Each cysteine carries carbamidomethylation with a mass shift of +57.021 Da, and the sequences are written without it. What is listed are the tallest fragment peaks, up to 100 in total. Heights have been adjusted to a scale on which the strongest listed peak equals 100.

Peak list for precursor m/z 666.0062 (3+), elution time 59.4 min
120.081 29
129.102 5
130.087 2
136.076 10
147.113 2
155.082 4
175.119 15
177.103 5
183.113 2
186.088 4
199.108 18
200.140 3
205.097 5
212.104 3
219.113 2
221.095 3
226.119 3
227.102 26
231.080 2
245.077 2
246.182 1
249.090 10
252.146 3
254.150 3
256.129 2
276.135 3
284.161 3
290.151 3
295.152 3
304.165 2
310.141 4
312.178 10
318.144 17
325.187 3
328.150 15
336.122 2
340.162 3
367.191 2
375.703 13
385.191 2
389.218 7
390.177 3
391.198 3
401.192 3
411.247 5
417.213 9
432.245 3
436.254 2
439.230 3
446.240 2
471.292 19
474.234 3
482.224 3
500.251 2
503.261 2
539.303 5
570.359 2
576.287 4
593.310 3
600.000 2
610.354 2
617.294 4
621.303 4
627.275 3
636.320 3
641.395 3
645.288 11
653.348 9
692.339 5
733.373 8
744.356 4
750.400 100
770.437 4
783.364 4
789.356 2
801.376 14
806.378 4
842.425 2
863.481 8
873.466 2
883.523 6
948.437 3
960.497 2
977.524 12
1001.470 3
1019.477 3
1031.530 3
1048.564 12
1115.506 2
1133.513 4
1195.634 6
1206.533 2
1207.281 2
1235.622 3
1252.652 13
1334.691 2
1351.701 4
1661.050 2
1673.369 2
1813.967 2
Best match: PETPGYVGFANLPNQVHR
Match confidence: 0.99
Close rivals: none
Modifications: none | Monoisotopic mass: 1994.9963 Da | Precursor error: +0.3 ppm | Backbone bonds with an ion: 15 of 17 | Protein: Septin-2 (SEPTIN2, Q15019) | Protein positions: 12-29 | Measured neutral mass: 1994.997 Da
Ions assigned: 120.081 imm F, 136.076 imm Y, 155.082 internal PG, 175.119 y1, 177.103 internal GF-CO, 186.088 internal AN, 199.108 a2, 205.097 internal GF, 212.104 internal PN, 219.113 internal FA, 227.102 b2, 256.129 internal TPG, 276.135 internal GFA, 295.152 y2-NH3, 304.165 internal VGF, 310.141 b3-H2O, 312.178 y2, 318.144 internal PGY, 325.187 internal NLP, 328.150 b3, 340.162 internal PNQ, 367.191 y6-NH3(2+), 375.703 y6(2+), 390.177 internal GFAN, 411.247 y3, 417.213 internal PGYV, 432.245 y7(2+), 439.230 internal NLPN, 446.240 internal FANL, 474.234 internal PGYVG, 482.224 b5, 539.303 y4, 576.287 internal PNQVH, 617.294 a6, 621.303 internal PGYVGF, 627.275 b6-H2O, 636.320 y5-NH3, 645.288 b6, 653.348 y5, 733.373 y6-NH3, 744.356 b7, 750.400 y6, 783.364 b8-H2O, 801.376 b8, 863.481 y7, 948.437 b9, 960.497 y8-NH3, 977.524 y8, 1001.470 b10-H2O, 1019.477 b10, 1031.530 y9-NH3, 1048.564 y9, 1115.506 b11-H2O, 1195.634 y10, 1235.622 y11-NH3, 1252.652 y11, 1334.691 y12-NH3

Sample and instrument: The sample was obtained from Homo sapiens. Recorded for this sample: clinical group: histologically normal; time: adult; material: testis; extract: basic reversed-phase peptide fractionation; method: basic reversed-phase fractionation, LTQ Orbitrap Elite; fraction: 14. The technique used to fragment the peptides was HCD.